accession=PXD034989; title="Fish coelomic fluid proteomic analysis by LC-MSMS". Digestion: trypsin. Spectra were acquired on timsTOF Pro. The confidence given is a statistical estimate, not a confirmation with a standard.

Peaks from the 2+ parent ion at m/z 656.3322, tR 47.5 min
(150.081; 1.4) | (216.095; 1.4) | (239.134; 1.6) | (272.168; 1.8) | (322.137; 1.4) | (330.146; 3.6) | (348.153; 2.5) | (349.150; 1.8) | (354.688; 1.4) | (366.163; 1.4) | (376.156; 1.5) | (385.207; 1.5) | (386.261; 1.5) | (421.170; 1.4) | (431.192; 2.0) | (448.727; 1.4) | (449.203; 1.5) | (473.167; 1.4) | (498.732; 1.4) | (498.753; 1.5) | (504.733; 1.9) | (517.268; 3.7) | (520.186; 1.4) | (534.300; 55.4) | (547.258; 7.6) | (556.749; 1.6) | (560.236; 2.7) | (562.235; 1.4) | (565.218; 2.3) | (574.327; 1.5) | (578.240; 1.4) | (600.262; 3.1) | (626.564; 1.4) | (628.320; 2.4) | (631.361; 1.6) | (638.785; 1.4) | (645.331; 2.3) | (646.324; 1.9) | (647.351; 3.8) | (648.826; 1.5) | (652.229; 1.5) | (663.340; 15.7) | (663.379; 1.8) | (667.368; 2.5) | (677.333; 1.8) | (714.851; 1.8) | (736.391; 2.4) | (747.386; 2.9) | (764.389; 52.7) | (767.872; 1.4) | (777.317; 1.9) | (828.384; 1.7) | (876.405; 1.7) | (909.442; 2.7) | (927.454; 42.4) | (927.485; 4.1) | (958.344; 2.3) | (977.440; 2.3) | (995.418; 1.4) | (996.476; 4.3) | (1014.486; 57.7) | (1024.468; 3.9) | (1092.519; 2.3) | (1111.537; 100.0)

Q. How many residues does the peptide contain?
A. Its length is 11 residues.

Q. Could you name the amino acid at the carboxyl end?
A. Arginine, i.e. R.

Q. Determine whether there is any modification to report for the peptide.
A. No, none.

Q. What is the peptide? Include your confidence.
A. SLPSYTEPYVR, almost certain

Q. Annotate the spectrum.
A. 534.300: y4 | 663.340: y5 | 764.389: y6 | 927.454: y7 | 1014.486: y8 | 1111.537: y9 | 385.207: b4 | 645.331: y5-H2O | 909.442: y7-H2O | 996.476: y8-H2O | 330.146: internal PSY-H2O | 348.153: internal PSY | 449.203: internal PSYT | 578.240: internal PSYTE

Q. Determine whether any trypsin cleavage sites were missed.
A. No site was missed.